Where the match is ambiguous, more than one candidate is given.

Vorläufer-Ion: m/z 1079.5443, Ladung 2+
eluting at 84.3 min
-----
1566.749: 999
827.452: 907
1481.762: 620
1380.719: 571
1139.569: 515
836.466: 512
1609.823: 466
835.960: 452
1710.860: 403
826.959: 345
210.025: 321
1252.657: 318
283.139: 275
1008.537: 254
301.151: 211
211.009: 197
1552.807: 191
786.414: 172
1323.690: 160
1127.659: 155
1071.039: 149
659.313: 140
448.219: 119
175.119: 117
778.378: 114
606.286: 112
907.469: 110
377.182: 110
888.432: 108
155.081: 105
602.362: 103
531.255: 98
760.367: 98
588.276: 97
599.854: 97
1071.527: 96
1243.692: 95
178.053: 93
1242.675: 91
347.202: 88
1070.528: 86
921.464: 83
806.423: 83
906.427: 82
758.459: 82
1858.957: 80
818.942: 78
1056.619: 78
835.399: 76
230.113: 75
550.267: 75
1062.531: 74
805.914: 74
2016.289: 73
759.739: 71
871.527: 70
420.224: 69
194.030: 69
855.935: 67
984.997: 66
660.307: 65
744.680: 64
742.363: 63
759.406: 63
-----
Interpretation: ATQFTGATGAIMTTETTKTAR
P(correct): 0.99
Modifications: none | Molecular formula: C90H152N26O33S | Monoisotopic mass: 2157.0736 Da | Mass error: +0.2 ppm | Intensity explained: 52% | Cleavages seen: 14 of 20 | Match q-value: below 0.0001 | From protein: Desmoglein-2 (DSG2, Q14126) | Residues: 729-749 | Protein's organism: Homo sapiens | Observed mass: 2157.074 Da | Stretches of unproven order: A1-Q3, E15-K18, T19-A20
Assigned peaks:
175.119 → y(1)
347.202 → y(3)
806.423 → y(7)
907.469 → y(8)
1008.537 → y(9)
1139.569 → y(10)
1252.657 → y(11)
1323.690 → y(12)
1380.719 → y(13)
1481.762 → y(14)
1552.807 → y(15)
1609.823 → y(16)
1710.860 → y(17)
855.935 → y(17)(2+)
301.151 → b(3)
448.219 → b(4)
606.286 → b(6)
778.378 → b(8)
835.399 → b(9)
906.427 → b(10)
984.997 → y(19)-NH3(2+)
155.081 → b(2)-H2O
283.139 → b(3)-H2O
531.255 → b(5)-H2O
588.276 → b(6)-H2O
659.313 → b(7)-H2O
660.307 → b(7)-NH3
760.367 → b(8)-H2O
888.432 → b(10)-H2O
420.224 → a(4)
1070.528 → p-H2O(2+)
1071.039 → p-NH3(2+)
230.113 → internal TQ
377.182 → internal TQF

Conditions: Species listed for the study: Homo sapiens and Mus musculus. Digestion enzyme: trypsin. MS/MS acquired on Q Exactive.